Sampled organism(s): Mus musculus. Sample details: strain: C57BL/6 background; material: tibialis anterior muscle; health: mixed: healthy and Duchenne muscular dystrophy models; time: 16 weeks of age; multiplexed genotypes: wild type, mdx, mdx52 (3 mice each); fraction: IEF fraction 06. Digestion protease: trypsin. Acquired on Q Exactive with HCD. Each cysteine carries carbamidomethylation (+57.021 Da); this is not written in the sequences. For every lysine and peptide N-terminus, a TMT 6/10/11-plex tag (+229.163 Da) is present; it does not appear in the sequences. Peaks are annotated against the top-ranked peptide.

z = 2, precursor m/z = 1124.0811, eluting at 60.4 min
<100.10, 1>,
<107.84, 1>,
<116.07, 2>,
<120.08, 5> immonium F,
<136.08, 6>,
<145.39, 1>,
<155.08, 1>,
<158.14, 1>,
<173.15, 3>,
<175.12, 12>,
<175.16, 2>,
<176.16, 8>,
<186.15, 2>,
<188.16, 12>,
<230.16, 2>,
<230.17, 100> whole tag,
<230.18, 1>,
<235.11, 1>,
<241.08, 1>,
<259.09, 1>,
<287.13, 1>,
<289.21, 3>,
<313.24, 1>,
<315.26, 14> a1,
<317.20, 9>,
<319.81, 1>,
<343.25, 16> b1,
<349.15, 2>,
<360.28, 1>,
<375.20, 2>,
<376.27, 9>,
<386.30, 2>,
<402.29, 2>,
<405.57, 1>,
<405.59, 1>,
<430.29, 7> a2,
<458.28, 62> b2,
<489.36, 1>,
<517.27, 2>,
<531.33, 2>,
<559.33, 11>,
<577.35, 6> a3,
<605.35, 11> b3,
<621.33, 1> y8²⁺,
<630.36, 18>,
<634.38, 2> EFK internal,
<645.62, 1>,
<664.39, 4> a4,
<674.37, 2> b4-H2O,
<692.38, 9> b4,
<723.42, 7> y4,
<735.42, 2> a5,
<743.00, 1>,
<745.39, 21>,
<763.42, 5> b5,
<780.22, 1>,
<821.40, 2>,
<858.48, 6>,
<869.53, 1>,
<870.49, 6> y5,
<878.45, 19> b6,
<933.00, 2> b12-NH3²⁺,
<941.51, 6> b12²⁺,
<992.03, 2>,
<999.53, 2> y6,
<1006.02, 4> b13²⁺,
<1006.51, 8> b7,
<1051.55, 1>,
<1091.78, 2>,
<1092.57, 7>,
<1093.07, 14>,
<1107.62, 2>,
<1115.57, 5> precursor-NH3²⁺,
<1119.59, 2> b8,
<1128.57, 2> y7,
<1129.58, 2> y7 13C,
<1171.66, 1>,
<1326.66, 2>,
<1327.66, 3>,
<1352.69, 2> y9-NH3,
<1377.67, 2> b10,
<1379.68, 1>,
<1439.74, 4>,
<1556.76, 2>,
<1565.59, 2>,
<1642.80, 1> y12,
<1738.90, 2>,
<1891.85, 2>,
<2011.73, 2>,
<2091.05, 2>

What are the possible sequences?
IDFSADQIEEFKEAF
How sure: very strong, 99%

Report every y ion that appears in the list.
y4, y5, y6, y7, y8 and y12.

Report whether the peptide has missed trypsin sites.
The sequence shows 1: after K12.

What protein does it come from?
Myosin light chain 4 (Myl4, P09541), residues 42 to 56.

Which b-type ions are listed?
b1, b2, b3, b4, b5, b6, b7, b8, b10, b12 and b13.